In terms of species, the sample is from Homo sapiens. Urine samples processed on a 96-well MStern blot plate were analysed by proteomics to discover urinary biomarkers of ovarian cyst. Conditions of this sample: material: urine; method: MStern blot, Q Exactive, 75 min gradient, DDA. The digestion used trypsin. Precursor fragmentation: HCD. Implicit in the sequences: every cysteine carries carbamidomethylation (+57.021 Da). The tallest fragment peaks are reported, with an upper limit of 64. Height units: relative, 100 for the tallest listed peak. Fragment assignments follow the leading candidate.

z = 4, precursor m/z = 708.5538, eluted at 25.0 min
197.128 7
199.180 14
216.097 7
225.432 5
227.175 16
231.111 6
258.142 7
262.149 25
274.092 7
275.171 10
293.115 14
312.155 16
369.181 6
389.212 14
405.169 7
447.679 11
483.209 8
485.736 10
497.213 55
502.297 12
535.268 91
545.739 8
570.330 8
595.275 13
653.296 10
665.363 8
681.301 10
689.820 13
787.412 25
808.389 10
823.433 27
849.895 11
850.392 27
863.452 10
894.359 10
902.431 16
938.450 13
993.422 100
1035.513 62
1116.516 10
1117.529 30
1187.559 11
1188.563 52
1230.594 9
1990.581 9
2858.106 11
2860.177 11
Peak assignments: 275.171 = y2 +QK, 389.212 = y3 +N, 502.297 = y4 +L, 665.363 = y5 +Y, 823.433 = y7 +GT, 938.450 = y8 +D, 1035.513 = y9 +P, 894.359 = b8, 447.679 = b8(2+), 993.422 = b9 +V, 497.213 = b9(2+), 545.739 = b10(2+) +P, 595.275 = b11(2+) +V, 681.301 = b13(2+) +DG, 258.142 = y2-17, 197.128 = VP internal, 312.155 = PVD internal
Proposed peptides:
1) ATECHHSAVPVDGCNCPDGTYLNQK isolated at M+1 (fair)
2) ATECHHSAVPVDGCN[Deamidated]CPDGTYLNQK (speculative)
Protein match: Mucin-6 (MUC6, Q6W4X9); Species: Homo sapiens; Observed mass: 2830.186 Da (M+1 peak)